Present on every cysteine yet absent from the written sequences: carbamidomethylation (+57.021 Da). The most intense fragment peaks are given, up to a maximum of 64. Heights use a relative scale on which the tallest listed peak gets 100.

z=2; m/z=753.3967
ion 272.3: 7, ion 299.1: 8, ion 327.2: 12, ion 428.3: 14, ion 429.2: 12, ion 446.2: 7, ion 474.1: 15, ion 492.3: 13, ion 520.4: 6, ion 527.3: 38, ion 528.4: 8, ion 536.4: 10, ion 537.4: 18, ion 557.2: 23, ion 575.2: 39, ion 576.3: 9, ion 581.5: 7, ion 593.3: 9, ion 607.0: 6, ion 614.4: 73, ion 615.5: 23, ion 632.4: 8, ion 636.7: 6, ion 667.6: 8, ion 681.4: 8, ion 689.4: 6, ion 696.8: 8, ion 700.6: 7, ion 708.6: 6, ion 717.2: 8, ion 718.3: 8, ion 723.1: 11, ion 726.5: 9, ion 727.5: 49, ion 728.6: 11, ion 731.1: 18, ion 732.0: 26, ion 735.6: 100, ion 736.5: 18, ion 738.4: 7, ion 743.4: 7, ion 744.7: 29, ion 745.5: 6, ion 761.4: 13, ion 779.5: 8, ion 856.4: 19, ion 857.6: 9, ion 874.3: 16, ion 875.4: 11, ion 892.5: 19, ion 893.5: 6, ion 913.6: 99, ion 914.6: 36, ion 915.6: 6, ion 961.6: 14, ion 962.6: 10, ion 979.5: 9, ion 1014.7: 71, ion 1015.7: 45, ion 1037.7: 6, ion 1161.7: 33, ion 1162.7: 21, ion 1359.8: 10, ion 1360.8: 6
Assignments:
y5+ 527.3
y6+ +S 614.4
y7+ +I 727.5
y8+ +E 856.4
y9+ +G 913.6
y10+ +T 1014.7
y11+ +F 1161.7
y11++ 581.5
b5+ 492.3
b6+ +T 593.3
b8+ +GE 779.5
b9+ +I 892.5
b10+ +S 979.5
b4-H2O+ 327.2
b5-H2O+ 474.1
b6-H2O+ 575.2
b7-H2O+ 632.4
b8-H2O+ 761.4
b10-H2O+ 961.6
b14+ or y14-NH3+ 1359.8
p-H2O++ 744.7
y5+ M+1 528.4
b6-H2O+ M+1 576.3
y6+ M+1 615.5
y7+ M+1 728.6
y8+ M+1 857.6
b9+ M+1 893.5
y9+ M+1 914.6
b10-H2O+ M+1 962.6
y10+ M+1 1015.7
y11+ M+1 1162.7
Leading candidate: ESGAFTGEISPVALK
Confidence: firm, 99%
Other candidates: -
Modifications: none
Elemental formula: C67H108N16O23
Precursor mass error: +1.0 ppm
Intensity explained: 64%
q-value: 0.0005
Species: Bacillus subtilis
Precursor neutral mass: 1504.779 Da
Cleavage: one end was not made by the enzyme

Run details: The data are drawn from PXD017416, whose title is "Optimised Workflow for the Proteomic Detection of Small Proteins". The analysed material came from Bacillus subtilis subsp. subtilis str. 168. Sample conditions: strain: 168 trp+; material: cells (intracellular proteins); extract: Lys-C digest; method: LTQ Orbitrap Elite, CID. The fragmentation method was CID. Fragment masses are of low resolution, good to about 0.5 m/z.